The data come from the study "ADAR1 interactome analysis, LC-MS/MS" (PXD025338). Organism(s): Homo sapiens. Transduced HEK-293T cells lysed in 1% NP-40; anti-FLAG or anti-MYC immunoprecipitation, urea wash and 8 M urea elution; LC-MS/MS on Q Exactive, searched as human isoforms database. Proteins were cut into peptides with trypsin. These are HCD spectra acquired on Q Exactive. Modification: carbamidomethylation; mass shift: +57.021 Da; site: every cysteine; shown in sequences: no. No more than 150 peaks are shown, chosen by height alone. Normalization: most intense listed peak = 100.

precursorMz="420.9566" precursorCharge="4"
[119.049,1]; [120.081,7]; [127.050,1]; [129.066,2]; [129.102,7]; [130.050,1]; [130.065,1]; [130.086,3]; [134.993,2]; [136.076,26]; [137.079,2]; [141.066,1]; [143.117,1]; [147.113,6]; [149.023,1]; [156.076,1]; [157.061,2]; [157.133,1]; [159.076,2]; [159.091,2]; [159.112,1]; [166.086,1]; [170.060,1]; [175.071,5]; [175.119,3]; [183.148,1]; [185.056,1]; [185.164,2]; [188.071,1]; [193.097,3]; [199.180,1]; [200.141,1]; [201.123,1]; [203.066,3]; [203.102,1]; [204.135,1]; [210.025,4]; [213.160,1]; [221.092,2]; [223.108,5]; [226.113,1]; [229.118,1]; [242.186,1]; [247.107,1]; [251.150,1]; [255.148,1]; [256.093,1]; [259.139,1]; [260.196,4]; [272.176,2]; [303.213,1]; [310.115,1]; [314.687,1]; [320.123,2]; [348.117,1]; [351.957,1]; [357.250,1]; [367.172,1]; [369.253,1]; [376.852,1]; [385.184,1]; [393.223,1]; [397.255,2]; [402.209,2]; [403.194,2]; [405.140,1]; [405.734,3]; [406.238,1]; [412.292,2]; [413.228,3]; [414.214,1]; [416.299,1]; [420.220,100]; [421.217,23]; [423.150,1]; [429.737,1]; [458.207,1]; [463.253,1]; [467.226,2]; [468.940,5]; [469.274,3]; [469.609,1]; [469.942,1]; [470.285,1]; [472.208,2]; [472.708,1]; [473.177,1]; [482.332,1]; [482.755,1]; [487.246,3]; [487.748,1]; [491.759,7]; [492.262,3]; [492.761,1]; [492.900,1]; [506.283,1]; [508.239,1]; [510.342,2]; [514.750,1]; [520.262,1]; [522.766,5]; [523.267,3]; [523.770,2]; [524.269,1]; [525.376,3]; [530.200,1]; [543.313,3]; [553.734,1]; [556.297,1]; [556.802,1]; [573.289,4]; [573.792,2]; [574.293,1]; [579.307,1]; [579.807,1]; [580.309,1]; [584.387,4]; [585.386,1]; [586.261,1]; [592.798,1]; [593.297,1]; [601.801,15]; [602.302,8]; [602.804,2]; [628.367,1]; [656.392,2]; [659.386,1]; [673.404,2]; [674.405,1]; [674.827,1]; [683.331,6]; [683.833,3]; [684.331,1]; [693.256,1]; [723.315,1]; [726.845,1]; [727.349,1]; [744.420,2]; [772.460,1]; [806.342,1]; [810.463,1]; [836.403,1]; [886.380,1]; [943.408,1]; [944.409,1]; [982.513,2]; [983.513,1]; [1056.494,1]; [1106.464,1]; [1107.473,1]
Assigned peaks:
147.11,y_1 +K
260.20,y_2 +I
397.26,y_3 +H
510.34,y_4 +I
673.40,y_5 +Y
810.46,y_6 +H
405.73,y_6^2
982.51,y_8 +GD
491.76,y_8^2
573.29,y_9^2 +Y
601.80,y_10^2 +G
683.33,y_11^2 +Y
726.85,y_12^2 +S
229.12,b_2 +IN[+0.9840]
129.10,y_1-H2O
130.09,y_1-NH3
242.19,y_2-H2O
482.76,y_8-H2O^2
592.80,y_10-H2O^2
201.12,a_2
310.12,GDH internal
414.21,HYI internal
423.15,N[+0.9840]SYG internal
473.18,YGDH internal
136.08,imm. Y
137.08,imm. Y+i
406.24,y_6^2+i
492.26,y_8^2+i
492.76,y_8^2+2i
573.79,y_9^2+i
574.29,y_9^2+2i
593.30,y_10-H2O^2+i
602.30,y_10^2+i
602.80,y_10^2+2i
674.41,y_5+i
683.83,y_11^2+i
684.33,y_11^2+2i
727.35,y_12^2+i
983.51,y_8+i
Putative peptide: IN[+0.9840]SYGYGDHYIHIK
Est. probability: 98%
Elemental formula: C78H109N19O23; Precursor mass error: +1.7 ppm; Explained intensity: 31%; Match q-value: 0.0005